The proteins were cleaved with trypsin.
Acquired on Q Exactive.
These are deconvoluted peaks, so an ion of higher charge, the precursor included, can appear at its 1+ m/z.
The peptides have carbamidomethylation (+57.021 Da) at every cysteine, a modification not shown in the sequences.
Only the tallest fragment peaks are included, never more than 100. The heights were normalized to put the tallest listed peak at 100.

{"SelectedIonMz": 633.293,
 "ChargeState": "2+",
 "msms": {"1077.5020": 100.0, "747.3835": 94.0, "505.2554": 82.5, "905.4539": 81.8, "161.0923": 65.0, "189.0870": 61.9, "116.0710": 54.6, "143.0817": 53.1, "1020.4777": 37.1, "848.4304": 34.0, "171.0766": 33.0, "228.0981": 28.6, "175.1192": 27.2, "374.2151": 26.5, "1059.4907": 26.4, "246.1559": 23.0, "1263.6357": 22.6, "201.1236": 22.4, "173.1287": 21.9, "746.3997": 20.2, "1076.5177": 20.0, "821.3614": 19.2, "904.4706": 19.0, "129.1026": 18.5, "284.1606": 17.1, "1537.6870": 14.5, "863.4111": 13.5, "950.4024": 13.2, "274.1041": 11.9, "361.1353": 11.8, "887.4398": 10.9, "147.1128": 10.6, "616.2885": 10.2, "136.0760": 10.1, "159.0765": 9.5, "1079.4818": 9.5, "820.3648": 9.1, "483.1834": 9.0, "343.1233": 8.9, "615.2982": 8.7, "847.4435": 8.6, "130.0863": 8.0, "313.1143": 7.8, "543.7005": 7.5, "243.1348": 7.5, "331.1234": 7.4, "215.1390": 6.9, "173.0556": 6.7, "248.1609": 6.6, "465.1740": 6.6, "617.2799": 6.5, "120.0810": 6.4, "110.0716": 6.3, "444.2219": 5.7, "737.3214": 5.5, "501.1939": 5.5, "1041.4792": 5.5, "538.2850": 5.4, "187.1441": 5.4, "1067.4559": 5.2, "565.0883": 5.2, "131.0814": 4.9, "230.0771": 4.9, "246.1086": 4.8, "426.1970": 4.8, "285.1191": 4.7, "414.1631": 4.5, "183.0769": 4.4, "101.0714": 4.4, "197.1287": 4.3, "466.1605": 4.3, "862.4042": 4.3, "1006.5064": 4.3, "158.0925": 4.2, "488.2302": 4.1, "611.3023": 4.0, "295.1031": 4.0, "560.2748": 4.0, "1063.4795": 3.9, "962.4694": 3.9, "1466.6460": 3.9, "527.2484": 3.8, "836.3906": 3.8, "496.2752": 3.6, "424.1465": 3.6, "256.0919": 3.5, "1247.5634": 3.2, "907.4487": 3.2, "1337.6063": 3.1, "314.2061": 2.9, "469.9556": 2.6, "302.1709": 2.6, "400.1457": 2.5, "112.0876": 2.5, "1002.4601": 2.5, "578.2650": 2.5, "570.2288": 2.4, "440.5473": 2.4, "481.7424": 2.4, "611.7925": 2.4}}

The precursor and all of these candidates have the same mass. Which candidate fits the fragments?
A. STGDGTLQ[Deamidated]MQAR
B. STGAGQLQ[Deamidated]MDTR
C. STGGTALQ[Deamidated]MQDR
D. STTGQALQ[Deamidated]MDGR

The answer is STGDGTLQ[Deamidated]MQAR, option A. How many b and y ions does each candidate match? 12 for A, 6 for B, 6 for C and 3 for D.

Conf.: 95%
Peak identities:
1077.5020: y10
747.3835: y6
505.2554: y4
905.4539: y8
161.0923: a2
189.0870: b2
1020.4777: y9
848.4304: y7
171.0766: b2-H2O
228.0981: b3-H2O
175.1192: y1
374.2151: y3
1059.4907: y10-H2O
246.1559: y2
274.1041: internal TGD
361.1353: b4
887.4398: y8-H2O
159.0765: internal TG
343.1233: b4-H2O
243.1348: internal LQ[Deamidated]
331.1234: internal TGDG
215.1390: internal TL
173.0556: internal GD
444.2219: y8-H2O++
501.1939: b6-H2O
187.1441: internal TL-CO
131.0814: internal TG-CO
230.0771: internal GDG
246.1086: b3
101.0714: imm. Q
197.1287: internal TL-H2O
158.0925: y1-NH3
488.2302: y4-NH3
256.0919: internal TGD-H2O
400.1457: b5-H2O
112.0876: imm. R-NH3
1002.4601: y9-H2O